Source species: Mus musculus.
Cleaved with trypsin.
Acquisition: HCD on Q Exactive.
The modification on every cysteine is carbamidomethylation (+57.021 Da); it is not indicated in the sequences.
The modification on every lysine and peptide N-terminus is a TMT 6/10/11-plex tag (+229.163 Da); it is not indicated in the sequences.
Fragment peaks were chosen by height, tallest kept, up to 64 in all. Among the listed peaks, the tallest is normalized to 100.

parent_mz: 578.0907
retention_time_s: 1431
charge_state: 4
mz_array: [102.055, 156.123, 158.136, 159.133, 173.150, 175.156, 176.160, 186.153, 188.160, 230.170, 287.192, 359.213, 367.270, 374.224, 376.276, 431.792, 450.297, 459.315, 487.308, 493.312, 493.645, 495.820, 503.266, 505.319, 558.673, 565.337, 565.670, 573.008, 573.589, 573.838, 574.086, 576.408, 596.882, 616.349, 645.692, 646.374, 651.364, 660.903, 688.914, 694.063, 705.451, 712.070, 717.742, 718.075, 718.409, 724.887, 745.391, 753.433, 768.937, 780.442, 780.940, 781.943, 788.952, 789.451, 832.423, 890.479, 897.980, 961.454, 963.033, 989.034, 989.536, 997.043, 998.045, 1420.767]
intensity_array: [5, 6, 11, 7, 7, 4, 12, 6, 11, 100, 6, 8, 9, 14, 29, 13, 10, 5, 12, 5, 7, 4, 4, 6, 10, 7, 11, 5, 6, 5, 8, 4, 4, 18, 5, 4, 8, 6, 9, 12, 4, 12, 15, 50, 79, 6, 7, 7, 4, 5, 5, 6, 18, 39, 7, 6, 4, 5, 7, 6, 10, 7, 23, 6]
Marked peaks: 376.276 -> y1 | 505.319 -> y2 | 431.792 -> y3++ | 450.297 -> y5+++ | 493.312 -> y6+++ | 565.337 -> y8+++ | 287.192 -> b1 | 374.224 -> b2 | 487.308 -> b3 | 616.349 -> b4 | 832.423 -> b6 | 459.315 -> a3 | 573.589 -> parent-H2O++++ | 573.838 -> parent-NH3++++ | 745.391 -> internal EEKE | 102.055 -> Imm-E | 230.170 -> whole tag | 493.645 -> y6+++ isotope | 565.670 -> y8+++ isotope | 574.086 -> parent-NH3++++ isotope
Peptide matches: {"GSIESEEKEKEK": 0.99}
PTMs: only the fixed ones
Share of listed intensity explained: 37%
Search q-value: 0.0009
Source protein: Arginyl-tRNA--protein transferase 1 (Ate1, Q9Z2A5)
Measured neutral mass: 2308.334 Da